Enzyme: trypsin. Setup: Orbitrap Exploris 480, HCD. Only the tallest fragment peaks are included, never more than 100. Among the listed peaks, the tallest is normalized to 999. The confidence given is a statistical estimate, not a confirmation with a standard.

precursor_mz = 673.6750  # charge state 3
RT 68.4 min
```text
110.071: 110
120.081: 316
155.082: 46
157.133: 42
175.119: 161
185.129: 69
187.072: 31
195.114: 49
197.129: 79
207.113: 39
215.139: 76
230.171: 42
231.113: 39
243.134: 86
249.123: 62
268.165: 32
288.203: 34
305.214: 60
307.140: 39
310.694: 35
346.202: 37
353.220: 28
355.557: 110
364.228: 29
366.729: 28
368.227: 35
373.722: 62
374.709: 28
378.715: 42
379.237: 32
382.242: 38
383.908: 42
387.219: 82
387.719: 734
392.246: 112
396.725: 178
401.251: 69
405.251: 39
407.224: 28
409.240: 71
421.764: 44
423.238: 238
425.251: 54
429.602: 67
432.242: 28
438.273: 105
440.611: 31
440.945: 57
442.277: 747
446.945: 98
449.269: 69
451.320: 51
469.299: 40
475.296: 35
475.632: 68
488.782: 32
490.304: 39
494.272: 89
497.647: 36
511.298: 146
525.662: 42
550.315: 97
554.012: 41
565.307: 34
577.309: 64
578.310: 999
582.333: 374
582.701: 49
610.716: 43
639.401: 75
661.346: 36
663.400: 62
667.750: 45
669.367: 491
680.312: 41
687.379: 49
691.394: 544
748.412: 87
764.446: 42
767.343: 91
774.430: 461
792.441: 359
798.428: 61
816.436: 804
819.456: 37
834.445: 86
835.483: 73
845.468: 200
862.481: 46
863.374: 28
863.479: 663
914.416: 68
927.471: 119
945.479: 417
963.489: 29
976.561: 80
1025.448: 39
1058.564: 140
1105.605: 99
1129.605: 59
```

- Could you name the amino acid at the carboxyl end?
  It is arginine (R).

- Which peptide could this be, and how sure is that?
  1) [+304.2071]-SGELTALEFSAS[+79.9663]PGLR - 0.99

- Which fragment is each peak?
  {"578.310": "b3", "816.436": "y8-H3PO4", "442.277": "y4", "863.479": "b6", "691.394": "b4", "669.367": "y7-H3PO4", "774.430": "b5-H2O", "945.479": "y9-H3PO4", "582.333": "y6-H3PO4", "792.441": "b5", "120.081": "F immonium", "845.468": "b6-H2O", "175.119": "y1", "511.298": "y5-H3PO4", "1058.564": "y10-H3PO4", "392.246": "b1", "1105.605": "b8", "550.315": "a3", "767.343": "y7", "243.134": "int(EL)", "976.561": "b7", "197.129": "int(LT-H2O)", "215.139": "int(LT)", "835.483": "a6", "449.269": "b2", "185.129": "int(AL)", "914.416": "y8", "663.400": "a4", "305.214": "tag ion", "1129.605": "y11-H3PO4", "425.251": "y4-NH3", "155.082": "int(PG)", "764.446": "a5", "157.133": "int(AL-CO)", "680.312": "y6", "1025.448": "y9-H2O", "565.307": "y11-H3PO4++", "288.203": "y2", "268.165": "int(PGL)", "187.072": "int(GE)"}

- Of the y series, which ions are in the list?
  y1, y2, y4, y6, y7 and y8.

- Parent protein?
  Rho guanine nucleotide exchange factor 5 (ARHGEF5, Q12774), residues 1394 to 1409.

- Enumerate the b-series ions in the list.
  b1, b2, b3, b4, b5, b6, b7 and b8.